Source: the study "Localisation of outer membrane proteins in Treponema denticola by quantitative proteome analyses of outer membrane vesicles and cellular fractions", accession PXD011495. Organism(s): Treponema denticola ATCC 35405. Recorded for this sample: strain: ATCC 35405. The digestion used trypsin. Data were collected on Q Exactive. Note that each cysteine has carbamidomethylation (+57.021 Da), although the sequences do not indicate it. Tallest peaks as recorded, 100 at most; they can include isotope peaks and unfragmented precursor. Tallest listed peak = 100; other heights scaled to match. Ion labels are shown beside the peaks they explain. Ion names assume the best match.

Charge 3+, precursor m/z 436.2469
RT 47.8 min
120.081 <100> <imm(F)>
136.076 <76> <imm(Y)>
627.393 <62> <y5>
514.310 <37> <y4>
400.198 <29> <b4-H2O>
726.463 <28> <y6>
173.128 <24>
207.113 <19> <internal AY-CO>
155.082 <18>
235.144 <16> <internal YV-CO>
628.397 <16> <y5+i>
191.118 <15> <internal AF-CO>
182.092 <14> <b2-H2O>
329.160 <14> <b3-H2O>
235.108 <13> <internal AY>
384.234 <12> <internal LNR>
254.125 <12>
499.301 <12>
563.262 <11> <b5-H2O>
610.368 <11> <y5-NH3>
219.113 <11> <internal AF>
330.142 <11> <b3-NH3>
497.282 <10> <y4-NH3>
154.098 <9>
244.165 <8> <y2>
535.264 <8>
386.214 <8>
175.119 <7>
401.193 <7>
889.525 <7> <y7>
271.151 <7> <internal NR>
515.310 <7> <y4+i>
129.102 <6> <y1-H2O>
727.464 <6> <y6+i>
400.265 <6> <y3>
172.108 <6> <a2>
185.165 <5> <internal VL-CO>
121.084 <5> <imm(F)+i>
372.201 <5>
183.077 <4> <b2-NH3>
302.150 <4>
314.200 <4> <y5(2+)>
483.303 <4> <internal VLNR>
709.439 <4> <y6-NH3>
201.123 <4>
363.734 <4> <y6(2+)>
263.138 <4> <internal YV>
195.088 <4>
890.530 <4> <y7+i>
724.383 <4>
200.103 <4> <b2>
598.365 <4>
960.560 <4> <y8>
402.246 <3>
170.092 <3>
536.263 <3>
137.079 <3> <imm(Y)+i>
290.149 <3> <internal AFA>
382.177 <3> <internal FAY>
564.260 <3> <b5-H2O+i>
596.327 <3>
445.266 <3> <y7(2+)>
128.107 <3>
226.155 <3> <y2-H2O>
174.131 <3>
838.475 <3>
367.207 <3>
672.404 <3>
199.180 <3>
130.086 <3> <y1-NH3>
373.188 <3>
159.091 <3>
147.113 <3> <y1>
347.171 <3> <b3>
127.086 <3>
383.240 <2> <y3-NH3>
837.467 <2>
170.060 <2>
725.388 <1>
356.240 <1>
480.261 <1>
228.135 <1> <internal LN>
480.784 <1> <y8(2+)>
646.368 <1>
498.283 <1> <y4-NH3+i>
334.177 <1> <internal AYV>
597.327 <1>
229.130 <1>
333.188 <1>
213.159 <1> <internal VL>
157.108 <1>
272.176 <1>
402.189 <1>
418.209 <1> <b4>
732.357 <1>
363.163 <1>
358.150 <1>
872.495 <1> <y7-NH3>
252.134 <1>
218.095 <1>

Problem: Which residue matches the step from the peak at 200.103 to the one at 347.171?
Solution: The match is phenylalanine (F): gap 147.068, residue mass 147.068.

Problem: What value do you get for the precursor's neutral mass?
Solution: The neutral mass is 1305.719 Da, from (m/z − 1.00728) × 3.

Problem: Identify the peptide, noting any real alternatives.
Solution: QAFAYVLNRPK [very strong]

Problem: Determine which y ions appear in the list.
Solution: y1, y2, y3, y4, y5, y6, y7 and y8.

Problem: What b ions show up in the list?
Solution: b2, b3 and b4.